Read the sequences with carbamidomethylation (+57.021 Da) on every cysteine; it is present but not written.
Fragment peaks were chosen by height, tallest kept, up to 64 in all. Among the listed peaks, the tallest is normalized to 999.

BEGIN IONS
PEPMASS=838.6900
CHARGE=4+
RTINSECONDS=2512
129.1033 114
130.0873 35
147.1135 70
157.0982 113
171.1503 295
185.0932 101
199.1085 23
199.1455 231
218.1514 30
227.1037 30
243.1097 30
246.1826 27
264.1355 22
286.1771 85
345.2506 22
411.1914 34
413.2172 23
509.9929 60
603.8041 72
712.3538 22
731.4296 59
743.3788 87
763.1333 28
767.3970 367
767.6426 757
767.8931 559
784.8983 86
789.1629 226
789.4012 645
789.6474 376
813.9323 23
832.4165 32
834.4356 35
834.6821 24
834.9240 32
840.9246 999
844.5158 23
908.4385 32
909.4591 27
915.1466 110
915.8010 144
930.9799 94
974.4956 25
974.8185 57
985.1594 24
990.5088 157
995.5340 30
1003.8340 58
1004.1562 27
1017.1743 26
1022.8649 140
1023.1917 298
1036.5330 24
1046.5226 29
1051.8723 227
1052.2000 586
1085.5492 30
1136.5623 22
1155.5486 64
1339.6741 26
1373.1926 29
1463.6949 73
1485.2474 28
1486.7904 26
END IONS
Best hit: VVSPPEPEKEEAAKEEATKEEEAIKEEVVK
Assignment confidence: 0.90
Modified residues: none
Elemental formula: C145H239N35O55
Precursor error: +9.8 ppm
Intensity explained: 53%
Bonds covered: 10 of 29
Species: Homo sapiens
Annotated peaks:
147.11: y1
246.18: y2
345.25: y3
731.43: y6
844.52: y7
930.98: y16 2+
915.15: y24 3+
1485.25: y26 2+
990.51: y26 3+
1022.86: y27 3+
767.40: y27 4+
1051.87: y28 3+
199.15: b2
286.18: b3
129.10: y1-H2O
130.09: y1-NH3
171.15: a2
834.44: prec-NH3 4+
767.64: y27 4+ isotope
767.89: y27 4+ 2nd isotope
834.68: prec-NH3 4+ isotope
1023.19: y27 3+ isotope
1052.20: y28 3+ isotope

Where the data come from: Species: Homo sapiens. Digestion was done with trypsin. Fragmented by HCD.